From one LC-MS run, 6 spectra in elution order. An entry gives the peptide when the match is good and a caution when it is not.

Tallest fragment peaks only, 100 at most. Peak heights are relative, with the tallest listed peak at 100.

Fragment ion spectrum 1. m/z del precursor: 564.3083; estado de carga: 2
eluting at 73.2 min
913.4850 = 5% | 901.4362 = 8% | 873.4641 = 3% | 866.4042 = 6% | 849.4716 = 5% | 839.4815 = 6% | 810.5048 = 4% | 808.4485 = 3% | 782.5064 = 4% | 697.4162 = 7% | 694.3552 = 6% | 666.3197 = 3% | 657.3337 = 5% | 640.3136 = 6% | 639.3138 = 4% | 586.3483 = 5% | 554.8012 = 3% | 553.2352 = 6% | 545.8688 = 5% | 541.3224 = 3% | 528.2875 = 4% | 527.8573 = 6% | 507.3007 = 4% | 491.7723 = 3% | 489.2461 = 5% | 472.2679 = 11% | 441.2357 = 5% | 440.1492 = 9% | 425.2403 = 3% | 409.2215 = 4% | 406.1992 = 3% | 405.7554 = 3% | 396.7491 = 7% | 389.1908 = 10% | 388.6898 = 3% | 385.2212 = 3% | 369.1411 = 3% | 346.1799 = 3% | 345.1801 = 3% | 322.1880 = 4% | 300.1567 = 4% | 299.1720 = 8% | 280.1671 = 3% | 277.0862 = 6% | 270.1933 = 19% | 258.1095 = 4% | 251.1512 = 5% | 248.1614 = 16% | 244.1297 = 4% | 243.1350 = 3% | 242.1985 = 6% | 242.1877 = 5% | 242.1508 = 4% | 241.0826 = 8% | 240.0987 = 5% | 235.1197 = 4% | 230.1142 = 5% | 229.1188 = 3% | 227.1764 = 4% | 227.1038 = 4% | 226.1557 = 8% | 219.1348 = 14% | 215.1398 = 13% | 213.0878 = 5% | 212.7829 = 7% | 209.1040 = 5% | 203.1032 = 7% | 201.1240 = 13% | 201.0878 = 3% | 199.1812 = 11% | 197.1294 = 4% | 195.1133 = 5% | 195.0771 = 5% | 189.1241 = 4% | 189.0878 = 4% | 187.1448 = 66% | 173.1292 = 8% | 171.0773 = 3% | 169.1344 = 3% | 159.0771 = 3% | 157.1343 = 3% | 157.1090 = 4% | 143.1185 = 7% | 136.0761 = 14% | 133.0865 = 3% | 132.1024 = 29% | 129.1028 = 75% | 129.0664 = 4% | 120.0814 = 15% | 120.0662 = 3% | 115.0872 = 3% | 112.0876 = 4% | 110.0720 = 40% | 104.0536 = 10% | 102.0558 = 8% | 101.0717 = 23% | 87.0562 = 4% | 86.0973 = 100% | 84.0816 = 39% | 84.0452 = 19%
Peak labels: 120.07 (y1) | 248.16 (y2) | 913.49 (y7) | 215.14 (b2) | 102.06 (y1-H2O) | 849.47 (y7-CH4SO) | 197.13 (b2-H2O) | 187.14 (a2) | 406.20 (EYL internal) | 440.15 (M[Oxidation]EY internal) | 553.24 (LM[Oxidation]EY internal) | 84.05 (imm. E-H2O) | 84.08 (imm. K-NH3) | 86.10 (imm. L/I) | 104.05 (imm. M) | 136.08 (imm. Y)
Match: TLM[Oxidation]EYLIKT
Reliability: very low

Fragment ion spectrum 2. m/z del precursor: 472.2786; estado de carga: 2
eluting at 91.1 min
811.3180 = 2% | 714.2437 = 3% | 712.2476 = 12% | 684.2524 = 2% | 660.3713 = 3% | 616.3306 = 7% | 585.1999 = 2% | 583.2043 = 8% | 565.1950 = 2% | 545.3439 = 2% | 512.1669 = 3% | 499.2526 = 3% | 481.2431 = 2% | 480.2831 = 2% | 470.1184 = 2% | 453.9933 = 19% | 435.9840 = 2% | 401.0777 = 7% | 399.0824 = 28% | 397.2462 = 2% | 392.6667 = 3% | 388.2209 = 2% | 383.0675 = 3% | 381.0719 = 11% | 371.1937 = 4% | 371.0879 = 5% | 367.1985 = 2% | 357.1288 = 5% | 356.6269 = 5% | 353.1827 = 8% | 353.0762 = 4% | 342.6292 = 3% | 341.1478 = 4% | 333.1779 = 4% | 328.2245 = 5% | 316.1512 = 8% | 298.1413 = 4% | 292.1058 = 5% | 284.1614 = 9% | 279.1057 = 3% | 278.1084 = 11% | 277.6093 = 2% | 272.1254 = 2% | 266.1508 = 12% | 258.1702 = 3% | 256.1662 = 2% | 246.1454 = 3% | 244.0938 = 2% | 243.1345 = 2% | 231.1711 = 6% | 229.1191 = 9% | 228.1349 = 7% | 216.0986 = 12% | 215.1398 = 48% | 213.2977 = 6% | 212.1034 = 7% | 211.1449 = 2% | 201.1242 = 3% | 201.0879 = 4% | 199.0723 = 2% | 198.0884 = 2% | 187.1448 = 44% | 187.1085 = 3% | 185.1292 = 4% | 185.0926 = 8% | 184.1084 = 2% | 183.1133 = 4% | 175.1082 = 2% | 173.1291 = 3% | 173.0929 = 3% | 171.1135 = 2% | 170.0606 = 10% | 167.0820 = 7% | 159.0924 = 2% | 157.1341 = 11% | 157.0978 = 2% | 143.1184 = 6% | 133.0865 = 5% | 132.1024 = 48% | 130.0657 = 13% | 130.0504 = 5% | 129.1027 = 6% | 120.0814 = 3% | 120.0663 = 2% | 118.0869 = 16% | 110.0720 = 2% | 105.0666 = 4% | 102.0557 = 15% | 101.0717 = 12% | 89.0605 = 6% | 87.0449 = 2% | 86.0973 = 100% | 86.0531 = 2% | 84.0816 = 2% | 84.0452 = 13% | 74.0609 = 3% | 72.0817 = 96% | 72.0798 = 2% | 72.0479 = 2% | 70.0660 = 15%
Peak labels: 118.09 (y1) | 246.15 (y2) | 333.18 (y3) | 616.33 (y6) | 215.14 (b2) | 328.22 (b3) | 228.13 (y2-H2O) | 229.12 (y2-NH3) | 316.15 (y3-NH3) | 74.06 (a1) | 187.14 (a2) | 157.10 (PS-CO internal) | 167.08 (PS-H2O internal) | 185.09 (PS internal) | 187.11 (SV internal) | 198.09 (SQ-H2O internal) | 211.14 (IP internal) | 216.10 (SQ internal) | 266.15 (PSV-H2O internal) | 284.16 (PSV internal) | 371.19 (PSVS internal) | 397.25 (IPSV internal) | 499.25 (PSVSQ internal) | 70.07 (imm. P) | 72.08 (imm. V) | 84.05 (imm. Q-NH3) | 86.10 (imm. L/I) | 101.07 (imm. Q)
Match: TLIPSVSQV
Reliability: high

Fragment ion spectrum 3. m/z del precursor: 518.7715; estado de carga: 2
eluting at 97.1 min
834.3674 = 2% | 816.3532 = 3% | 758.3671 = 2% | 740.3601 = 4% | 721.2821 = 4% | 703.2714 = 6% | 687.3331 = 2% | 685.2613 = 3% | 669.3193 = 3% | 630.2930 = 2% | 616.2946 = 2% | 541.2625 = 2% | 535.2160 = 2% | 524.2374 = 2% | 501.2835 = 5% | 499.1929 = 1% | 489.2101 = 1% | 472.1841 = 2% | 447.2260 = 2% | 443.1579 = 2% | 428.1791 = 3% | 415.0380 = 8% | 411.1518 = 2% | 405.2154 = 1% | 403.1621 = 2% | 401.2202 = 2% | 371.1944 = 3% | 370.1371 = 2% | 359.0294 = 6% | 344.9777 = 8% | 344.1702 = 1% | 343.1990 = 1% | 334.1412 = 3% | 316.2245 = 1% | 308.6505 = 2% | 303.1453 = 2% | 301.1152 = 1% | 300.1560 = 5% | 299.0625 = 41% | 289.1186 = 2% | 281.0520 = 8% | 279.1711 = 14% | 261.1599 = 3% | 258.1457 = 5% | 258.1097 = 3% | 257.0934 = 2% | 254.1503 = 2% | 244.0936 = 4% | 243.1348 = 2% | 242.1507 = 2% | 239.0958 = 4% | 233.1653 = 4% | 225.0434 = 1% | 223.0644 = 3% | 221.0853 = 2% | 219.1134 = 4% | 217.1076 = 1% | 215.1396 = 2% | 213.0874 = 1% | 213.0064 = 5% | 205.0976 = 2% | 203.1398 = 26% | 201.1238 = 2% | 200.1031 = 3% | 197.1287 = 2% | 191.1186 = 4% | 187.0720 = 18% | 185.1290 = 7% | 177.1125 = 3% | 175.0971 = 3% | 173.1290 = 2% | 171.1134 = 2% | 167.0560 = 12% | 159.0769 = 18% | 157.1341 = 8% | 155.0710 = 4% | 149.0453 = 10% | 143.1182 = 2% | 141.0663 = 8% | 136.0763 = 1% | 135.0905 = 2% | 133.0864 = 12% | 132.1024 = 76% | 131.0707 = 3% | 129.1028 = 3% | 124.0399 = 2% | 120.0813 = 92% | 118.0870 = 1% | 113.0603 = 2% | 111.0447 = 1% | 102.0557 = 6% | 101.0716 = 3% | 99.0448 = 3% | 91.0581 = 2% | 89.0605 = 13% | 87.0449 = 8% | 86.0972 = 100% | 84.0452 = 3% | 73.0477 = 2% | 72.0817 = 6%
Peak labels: 132.10 (y1) | 279.17 (y2) | 258.11 (b2) | 616.29 (b6) | 687.33 (b7) | 758.37 (b8) | 261.16 (y2-H2O) | 428.18 (b4-H2O) | 541.26 (b5-H2O) | 669.32 (b7-H2O) | 740.36 (b8-H2O) | 101.07 (a1) | 143.12 (IG-CO internal) | 171.11 (IG internal) | 191.12 (AF-CO internal) | 197.13 (TI-H2O internal) | 200.10 (GAA internal) | 215.14 (TI internal) | 219.11 (AF internal) | 242.15 (IGA internal) | 343.20 (TIGA internal) | 84.05 (imm. E-H2O) | 86.10 (imm. L/I) | 102.06 (imm. E) | 120.08 (imm. F)
Match: QESTIGAAFL
Reliability: very high
Likely interfering peptide: GEGGSFGELAL (2+), giving 187.07 (b2) | 203.14 (y2) | 244.09 (b3) | 301.12 (b4) | 316.22 (y3) | 535.22 (b6) | 721.28 (b8) | 834.37 (b9)

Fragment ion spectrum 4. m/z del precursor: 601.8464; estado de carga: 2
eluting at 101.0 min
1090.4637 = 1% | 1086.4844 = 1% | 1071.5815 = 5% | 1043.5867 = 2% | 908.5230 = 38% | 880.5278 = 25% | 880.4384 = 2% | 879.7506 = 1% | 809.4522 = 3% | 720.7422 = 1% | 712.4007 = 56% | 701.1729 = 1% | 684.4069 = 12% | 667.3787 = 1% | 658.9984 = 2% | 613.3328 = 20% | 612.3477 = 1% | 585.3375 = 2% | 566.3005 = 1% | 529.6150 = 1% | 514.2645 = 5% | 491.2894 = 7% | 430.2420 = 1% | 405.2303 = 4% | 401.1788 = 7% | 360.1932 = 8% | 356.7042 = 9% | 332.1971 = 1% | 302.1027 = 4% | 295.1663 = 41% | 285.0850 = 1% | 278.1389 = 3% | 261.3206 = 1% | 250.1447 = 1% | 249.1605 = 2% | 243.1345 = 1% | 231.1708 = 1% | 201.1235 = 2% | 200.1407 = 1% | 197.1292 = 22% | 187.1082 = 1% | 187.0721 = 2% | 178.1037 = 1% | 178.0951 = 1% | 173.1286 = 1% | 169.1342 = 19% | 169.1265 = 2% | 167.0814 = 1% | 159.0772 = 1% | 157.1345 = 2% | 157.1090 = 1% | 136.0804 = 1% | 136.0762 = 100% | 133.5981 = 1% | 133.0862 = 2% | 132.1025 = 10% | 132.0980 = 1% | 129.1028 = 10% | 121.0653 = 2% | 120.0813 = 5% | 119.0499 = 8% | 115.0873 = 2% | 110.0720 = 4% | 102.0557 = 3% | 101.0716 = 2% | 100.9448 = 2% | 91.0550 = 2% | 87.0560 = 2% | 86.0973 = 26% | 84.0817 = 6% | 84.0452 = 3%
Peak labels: 132.10 (y1) | 295.17 (y2) | 491.29 (y4) | 401.18 (b3) | 514.26 (b4) | 613.33 (b5) | 712.40 (b6) | 356.70 (b6^2) | 809.45 (b7) | 405.23 (b7^2) | 908.52 (b8) | 1071.58 (b9) | 585.34 (a5) | 684.41 (a6) | 880.53 (a8) | 1043.59 (a9) | 169.13 (VP-CO internal) | 197.13 (VP internal) | 360.19 (PVY internal) | 84.05 (imm. E-H2O) | 86.10 (imm. L/I) | 102.06 (imm. E) | 136.08 (imm. Y)
Match: REDIVVPVYL
Reliability: very high

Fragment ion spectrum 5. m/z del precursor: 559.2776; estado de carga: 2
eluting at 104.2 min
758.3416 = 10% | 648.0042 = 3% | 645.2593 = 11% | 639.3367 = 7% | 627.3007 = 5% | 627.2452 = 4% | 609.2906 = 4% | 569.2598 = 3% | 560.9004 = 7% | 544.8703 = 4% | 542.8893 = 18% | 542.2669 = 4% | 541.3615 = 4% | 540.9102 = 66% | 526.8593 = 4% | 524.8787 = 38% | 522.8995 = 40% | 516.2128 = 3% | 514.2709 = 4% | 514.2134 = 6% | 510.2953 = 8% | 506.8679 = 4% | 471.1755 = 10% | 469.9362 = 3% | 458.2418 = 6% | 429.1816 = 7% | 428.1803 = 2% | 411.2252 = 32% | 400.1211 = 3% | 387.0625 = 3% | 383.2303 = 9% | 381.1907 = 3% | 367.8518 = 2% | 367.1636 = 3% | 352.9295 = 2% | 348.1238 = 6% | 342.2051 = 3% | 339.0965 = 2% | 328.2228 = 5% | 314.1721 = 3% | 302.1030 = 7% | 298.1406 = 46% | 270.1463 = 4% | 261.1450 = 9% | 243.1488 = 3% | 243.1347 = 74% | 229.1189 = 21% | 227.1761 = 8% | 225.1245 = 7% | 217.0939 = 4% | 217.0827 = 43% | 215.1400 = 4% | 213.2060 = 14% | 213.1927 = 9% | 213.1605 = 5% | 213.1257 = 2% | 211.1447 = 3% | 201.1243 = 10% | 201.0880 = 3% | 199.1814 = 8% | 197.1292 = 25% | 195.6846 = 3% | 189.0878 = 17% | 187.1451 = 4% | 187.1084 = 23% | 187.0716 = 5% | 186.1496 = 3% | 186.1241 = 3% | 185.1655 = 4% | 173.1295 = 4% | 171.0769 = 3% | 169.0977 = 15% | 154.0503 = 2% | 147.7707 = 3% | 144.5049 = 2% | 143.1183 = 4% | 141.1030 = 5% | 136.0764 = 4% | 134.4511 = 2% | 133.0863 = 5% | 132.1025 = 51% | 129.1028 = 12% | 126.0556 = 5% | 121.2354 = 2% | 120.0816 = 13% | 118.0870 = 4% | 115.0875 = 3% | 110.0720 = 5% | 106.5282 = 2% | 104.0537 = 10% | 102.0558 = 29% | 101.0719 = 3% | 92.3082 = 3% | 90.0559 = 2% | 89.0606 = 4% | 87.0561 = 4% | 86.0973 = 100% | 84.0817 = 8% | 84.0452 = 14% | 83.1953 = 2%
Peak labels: 132.10 (y1) | 261.15 (y2) | 217.08 (b2) | 348.12 (b3) | 516.21 (b5) | 645.26 (b6) | 758.34 (b7) | 243.13 (y2-H2O) | 342.21 (y3-H2O) | 627.25 (b6-H2O) | 189.09 (a2) | 298.14 (PAE internal) | 314.17 (AEI internal) | 411.23 (PAEI internal) | 429.18 (EMPA internal) | 510.30 (PAEIV internal) | 639.34 (PAEIVE internal) | 84.05 (imm. E-H2O) | 86.10 (imm. L/I) | 102.06 (imm. E) | 104.05 (imm. M)
Match: SEMPAEIVEL
Reliability: very high

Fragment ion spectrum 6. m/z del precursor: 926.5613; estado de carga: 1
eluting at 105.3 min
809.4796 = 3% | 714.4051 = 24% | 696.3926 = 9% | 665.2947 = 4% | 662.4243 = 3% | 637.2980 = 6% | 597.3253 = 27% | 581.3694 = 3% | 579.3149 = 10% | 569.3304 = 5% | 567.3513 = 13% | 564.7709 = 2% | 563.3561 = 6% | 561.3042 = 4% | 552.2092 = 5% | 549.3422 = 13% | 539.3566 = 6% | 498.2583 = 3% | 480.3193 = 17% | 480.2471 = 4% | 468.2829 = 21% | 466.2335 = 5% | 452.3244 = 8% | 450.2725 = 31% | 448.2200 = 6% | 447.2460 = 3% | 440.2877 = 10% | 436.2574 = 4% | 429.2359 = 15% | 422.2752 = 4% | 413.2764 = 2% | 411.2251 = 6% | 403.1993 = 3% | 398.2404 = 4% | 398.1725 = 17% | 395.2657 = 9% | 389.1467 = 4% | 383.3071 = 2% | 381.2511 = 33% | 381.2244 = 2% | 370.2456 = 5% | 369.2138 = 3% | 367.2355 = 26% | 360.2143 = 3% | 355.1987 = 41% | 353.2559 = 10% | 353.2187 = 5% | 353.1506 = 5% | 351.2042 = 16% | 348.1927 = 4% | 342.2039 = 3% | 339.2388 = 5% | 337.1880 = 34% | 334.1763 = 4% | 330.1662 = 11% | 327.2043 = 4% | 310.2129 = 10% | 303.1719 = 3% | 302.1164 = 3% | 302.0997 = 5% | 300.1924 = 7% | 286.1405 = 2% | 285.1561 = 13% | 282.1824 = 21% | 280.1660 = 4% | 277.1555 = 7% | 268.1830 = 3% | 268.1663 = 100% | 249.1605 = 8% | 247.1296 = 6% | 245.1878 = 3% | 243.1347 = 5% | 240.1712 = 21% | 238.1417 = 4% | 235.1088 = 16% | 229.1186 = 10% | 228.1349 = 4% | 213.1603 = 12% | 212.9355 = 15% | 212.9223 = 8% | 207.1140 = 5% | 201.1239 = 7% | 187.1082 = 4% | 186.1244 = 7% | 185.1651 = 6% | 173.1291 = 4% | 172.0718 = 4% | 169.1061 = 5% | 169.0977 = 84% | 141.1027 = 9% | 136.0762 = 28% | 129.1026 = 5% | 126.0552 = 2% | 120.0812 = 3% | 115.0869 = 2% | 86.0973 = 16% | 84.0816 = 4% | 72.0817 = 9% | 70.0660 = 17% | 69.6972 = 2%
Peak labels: 247.13 (y2) | 360.21 (y3) | 447.25 (y4) | 714.41 (y7) | 213.16 (b2) | 310.21 (b3) | 381.25 (b4) | 480.32 (b5) | 567.35 (b6) | 809.48 (b8) | 229.12 (y2-H2O) | 342.20 (y3-H2O) | 429.24 (y4-H2O) | 696.39 (y7-H2O) | 549.34 (b6-H2O) | 662.42 (b7-H2O) | 185.17 (a2) | 353.26 (a4) | 452.32 (a5) | 539.36 (a6) | 268.17 (PAV internal) | 282.18 (LPA internal) | 300.19 (VSL internal) | 330.17 (SLE internal) | 355.20 (PAVS internal) | 468.28 (PAVSL internal) | 597.33 (PAVSLE internal) | 70.07 (imm. P) | 72.08 (imm. V) | 86.10 (imm. L/I)
Match: VLPAVSLEV
Reliability: very high

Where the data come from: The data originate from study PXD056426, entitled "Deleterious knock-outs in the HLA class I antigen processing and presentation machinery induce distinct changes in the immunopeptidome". Origin (species): Homo sapiens. Peptides analyzed as is, no protease digest. Setup: Q Exactive HF, HCD.